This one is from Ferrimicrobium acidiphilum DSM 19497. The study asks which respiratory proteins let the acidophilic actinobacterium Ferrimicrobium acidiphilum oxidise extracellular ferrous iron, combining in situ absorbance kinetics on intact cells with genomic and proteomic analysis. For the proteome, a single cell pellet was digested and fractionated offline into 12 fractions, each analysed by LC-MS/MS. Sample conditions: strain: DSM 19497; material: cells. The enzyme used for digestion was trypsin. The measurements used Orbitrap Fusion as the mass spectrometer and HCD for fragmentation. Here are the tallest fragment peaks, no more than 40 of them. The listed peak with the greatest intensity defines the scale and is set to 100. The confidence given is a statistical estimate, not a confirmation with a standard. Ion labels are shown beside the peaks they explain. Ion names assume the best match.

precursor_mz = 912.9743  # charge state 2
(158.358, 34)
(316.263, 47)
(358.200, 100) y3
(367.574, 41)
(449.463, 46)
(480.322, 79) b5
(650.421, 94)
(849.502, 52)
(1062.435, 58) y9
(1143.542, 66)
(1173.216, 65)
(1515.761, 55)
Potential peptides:
1) LGIPVIAVVDTNC[+57.0215]DPEL [60%]
2) something else [40%]